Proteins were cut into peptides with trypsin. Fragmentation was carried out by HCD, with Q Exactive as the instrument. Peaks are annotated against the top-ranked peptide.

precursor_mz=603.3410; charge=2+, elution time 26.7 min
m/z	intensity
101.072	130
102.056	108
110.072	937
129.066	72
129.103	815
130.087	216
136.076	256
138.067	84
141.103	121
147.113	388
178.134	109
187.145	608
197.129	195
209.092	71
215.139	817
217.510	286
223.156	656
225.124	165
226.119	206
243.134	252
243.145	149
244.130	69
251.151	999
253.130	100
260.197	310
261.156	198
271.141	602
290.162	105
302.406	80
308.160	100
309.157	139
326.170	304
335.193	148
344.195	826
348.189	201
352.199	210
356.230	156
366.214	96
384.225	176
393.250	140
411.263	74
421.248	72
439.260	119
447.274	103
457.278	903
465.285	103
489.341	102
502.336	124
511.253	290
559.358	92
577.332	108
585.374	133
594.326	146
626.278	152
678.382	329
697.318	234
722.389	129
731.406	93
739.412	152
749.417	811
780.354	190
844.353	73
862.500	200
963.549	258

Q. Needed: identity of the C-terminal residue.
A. K = lysine.

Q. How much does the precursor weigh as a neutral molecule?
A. From (m/z − 1.00728) × 2 we get 1204.667 Da.

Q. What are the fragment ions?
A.
  147.11 y1
  335.19 y3
  577.33 y4
  678.38 y5
  749.42 y6
  862.50 y7
  963.55 y8
  243.13 b2
  129.10 y1-18
  130.09 y1-17
  731.41 y6-18
  225.12 b2-18
  326.17 b3-18
  439.26 b4-18
  102.06 a1
  215.14 a2

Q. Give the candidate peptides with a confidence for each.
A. ELTIATK(+114.04)STK
ID confidence: 99%

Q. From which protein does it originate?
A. Brefeldin A-inhibited guanine nucleotide-exchange protein 2 (ARFGEF2, Q9Y6D5), residues 834 to 843.

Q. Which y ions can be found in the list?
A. y1, y3, y4, y5, y6, y7 and y8.